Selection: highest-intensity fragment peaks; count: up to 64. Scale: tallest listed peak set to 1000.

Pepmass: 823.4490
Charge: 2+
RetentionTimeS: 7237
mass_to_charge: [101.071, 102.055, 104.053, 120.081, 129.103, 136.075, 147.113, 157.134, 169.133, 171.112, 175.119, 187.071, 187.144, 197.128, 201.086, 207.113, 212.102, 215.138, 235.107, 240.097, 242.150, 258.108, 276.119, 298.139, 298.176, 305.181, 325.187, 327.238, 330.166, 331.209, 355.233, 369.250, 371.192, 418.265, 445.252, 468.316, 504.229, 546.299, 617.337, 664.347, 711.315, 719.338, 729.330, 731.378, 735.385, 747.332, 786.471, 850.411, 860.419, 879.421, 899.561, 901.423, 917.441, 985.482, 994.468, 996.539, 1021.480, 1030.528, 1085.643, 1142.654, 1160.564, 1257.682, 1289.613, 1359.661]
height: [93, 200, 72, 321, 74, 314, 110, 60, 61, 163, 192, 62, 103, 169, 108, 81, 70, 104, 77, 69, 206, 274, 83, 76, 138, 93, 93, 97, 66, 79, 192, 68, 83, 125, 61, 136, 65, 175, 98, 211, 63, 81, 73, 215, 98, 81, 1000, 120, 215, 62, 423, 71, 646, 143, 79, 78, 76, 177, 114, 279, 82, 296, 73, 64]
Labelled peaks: y1 +K = 147.113, y3 +GT = 305.181, y4 +L = 418.265, y8 = 786.471, y9 +L = 899.561, y10 +W = 1085.643, y11 +G = 1142.654, y12 +N(deam) = 1257.682, b3 +SST = 276.119, b5 +LN(deam) = 504.229, b7 +GW = 747.332, b8 +L = 860.419, y1-H2O = 129.103, b3-H2O = 258.108, b4-H2O = 371.192, a7 = 719.338, int. LPS = 298.176, int. TLN(deam) = 330.166, int. AILG = 355.233
ID: SSTLN(deam)GWLPSAILGTK
Reliability: very strong
Explained intensity: 40%; Precursor neutral mass: 1644.883 Da; Residues whose order the peaks leave open: S1-T3, P9-I12, G14-T15

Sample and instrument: The protein sample was treated with trypsin for digestion. Tandem mass spectra were obtained on Orbitrap Exploris 480 by means of HCD fragmentation.